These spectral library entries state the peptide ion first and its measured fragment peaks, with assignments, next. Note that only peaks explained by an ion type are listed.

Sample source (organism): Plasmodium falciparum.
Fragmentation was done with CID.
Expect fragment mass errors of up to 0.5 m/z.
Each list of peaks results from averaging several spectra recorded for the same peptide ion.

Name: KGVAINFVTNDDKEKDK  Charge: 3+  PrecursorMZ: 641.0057
	262.19 3% <y2>
	469.39 6% <b5>
	519.33 6% <y4>
	546.80 8% <y9++>
	730.43 18% <b7>
	731.35 9% <b7 isotope>
	757.44 2% <b14-H2O++>
	829.56 6% <b8>
	830.66 18% <b15++>
	888.23 61% <b16++>
	897.23 100% <y16++>
	1159.66 3% <b11>
Assignment confidence: 99%